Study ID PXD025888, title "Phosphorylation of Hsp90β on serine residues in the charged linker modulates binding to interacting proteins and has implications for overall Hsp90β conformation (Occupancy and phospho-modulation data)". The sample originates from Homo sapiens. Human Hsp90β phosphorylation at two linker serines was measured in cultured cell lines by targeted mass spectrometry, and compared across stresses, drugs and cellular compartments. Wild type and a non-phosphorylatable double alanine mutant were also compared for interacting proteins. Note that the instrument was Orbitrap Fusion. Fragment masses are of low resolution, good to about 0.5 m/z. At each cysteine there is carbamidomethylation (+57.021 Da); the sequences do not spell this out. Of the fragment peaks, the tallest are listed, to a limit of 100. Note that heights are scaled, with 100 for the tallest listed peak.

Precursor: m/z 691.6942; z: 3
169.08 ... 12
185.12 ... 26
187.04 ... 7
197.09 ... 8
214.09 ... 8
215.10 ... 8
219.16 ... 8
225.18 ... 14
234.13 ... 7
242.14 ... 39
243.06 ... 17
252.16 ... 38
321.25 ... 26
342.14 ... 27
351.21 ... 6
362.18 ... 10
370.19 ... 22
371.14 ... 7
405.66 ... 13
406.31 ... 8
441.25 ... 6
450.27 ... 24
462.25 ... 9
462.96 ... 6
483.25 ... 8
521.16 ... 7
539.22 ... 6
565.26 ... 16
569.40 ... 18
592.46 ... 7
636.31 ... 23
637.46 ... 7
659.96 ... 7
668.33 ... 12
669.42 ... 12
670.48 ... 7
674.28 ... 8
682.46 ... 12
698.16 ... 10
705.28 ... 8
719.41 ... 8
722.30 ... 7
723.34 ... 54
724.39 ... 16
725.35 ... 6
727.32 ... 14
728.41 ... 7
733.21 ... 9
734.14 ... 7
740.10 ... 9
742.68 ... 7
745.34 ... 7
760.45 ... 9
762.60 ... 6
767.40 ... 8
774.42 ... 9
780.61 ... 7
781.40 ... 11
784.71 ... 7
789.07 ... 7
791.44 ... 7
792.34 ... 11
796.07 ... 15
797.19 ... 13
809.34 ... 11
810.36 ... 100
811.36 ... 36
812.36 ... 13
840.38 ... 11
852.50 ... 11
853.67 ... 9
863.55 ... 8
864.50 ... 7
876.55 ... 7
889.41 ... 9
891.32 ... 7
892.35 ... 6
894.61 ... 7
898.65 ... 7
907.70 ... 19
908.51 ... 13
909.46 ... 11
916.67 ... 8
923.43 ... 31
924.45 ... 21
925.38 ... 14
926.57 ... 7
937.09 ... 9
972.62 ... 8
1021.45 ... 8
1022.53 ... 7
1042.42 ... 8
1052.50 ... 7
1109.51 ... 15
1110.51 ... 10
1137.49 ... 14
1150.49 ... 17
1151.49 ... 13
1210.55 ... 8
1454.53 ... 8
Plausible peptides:
* LQQLK(+8)DETGELSSADEK(+8)R(+10), probability 99%
Modified residues: a heavy SILAC label on K5, a heavy SILAC label on K17 and a heavy SILAC label on R18 | Calculated mass: 2072.0596 Da | Intensity explained: 52% | Bonds covered: 15 of 17 | From protein: Regulator of nonsense transcripts 1 (UPF1, Q92900) | Location: 588-605 | Precursor neutral mass: 2072.061 Da | Stretches of unproven order: L1-Q2, D6-E7
Explained peaks: 810.36 -> y7, 723.34 -> y6, 242.14 -> b2, 811.36 -> y7 isotope, 923.43 -> y8, 342.14 -> a3, 185.12 -> y1, 321.25 -> y2, 450.27 -> y3, 636.31 -> y5, 370.19 -> b3, 924.45 -> y8 isotope, 1150.49 -> b10, 724.39 -> y6 isotope, 565.26 -> y4, 1109.51 -> y10, 796.07 -> y14²⁺, 1151.49 -> b10 isotope, 405.66 -> y7²⁺, 852.50 -> y15²⁺, 792.34 -> y7-H2O, 1110.51 -> y10 isotope, 362.18 -> y6²⁺, 462.25 -> y8²⁺, 705.28 -> y6-H2O, 863.55 -> b7, 1210.55 -> y11, 1021.45 -> b9, 1454.53 -> y13, 483.25 -> b4, 916.67 -> y16²⁺, 214.09 -> a2, 1052.50 -> y9, 637.46 -> y5 isotope, 371.14 -> b3 isotope